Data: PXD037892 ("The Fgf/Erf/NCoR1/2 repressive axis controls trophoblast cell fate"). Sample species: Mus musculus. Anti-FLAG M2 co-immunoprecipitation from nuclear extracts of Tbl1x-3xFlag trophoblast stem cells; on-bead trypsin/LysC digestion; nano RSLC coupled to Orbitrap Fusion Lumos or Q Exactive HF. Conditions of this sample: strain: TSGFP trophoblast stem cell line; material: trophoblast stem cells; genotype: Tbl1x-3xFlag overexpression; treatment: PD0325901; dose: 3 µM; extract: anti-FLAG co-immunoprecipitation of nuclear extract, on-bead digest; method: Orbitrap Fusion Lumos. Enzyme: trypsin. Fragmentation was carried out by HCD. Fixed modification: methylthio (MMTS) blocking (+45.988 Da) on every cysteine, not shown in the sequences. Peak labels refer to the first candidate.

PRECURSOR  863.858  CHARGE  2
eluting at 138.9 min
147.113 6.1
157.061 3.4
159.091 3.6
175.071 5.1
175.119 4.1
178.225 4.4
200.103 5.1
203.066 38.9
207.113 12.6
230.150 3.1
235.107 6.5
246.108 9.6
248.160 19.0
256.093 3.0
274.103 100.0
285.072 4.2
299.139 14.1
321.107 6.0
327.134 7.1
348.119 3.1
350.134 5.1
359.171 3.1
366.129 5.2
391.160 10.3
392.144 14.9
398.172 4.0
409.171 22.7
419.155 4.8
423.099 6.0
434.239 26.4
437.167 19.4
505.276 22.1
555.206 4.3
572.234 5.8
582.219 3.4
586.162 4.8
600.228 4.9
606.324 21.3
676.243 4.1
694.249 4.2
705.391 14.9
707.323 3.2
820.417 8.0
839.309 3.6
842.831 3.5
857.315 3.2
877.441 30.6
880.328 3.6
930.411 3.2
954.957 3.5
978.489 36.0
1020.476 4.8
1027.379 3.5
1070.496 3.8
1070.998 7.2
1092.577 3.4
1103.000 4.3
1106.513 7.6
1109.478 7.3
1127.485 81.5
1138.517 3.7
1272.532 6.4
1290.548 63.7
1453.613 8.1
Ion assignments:
* 147.113 = y1 +K
* 248.160 = y2 +T
* 434.239 = y3 +W
* 505.276 = y4 +A
* 606.324 = y5 +T
* 705.391 = y6 +V
* 820.417 = y7 +D
* 877.441 = y8 +G
* 978.489 = y9 +T
* 1127.485 = y10 +C
* 1290.548 = y11 +Y
* 1453.613 = y12 +Y
* 203.066 = b2 +SD
* 274.103 = b3 +A
* 437.167 = b4 +Y
* 600.228 = b5 +Y
* 230.150 = y2-H2O
* 1109.478 = y10-H2O
* 1272.532 = y11-H2O
* 256.093 = b3-H2O
* 419.155 = b4-H2O
* 582.219 = b5-H2O
* 175.071 = a2
* 246.108 = a3
* 409.171 = a4
* 572.234 = a5
* 207.113 = internal-AY-CO
* 235.107 = internal-AY
* 299.139 = internal-YY-CO
* 327.134 = internal-YY
* 350.134 = internal-DAY
* 359.171 = internal-TAW
* 398.172 = internal-AYY
* 423.099 = internal-CTGD
* 159.091 = Imm-W
Proposed peptide: SDAYYCTGDVTAWTK
Estimated confidence: 0.99
PTMs: only the fixed ones
Molecular formula: C75H107N17O26S2
Monoisotopic mass: 1725.7015 Da
Explained intensity: 82%
Bonds covered: 13 of 14
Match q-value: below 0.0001
Protein match: Poly [ADP-ribose] polymerase 1 (Parp1, P11103)
Position in protein: 306-320
Species: Mus musculus